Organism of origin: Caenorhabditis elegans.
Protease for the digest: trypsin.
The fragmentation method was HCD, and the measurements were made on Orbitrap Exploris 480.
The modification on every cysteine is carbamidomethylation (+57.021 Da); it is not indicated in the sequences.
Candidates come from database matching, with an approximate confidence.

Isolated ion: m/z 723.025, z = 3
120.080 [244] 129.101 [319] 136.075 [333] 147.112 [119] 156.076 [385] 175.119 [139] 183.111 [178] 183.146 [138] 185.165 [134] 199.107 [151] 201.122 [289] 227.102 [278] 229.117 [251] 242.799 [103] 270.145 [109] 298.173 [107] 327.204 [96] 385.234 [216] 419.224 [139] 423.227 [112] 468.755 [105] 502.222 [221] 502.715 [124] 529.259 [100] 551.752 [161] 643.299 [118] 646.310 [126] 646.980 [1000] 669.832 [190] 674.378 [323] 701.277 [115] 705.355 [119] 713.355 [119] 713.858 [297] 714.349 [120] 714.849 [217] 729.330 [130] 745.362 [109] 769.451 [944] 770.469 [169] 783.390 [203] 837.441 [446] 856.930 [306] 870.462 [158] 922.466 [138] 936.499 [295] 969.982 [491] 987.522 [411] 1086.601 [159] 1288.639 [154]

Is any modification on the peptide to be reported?
No, none to report.

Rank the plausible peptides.
LDPEFEKNEEVYEEIRK
Chance of being right: 99%

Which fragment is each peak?
120.080,imm. F
129.101,y1-H2O
136.075,imm. Y
147.112,y1
201.122,a2
229.117,b2
298.173,a3
419.224,y6++
468.755,y7++
551.752,b9++
646.310,y10-NH3++
646.980,y15+++
674.378,y5
783.390,y12++
837.441,y6
856.930,y13++
936.499,y7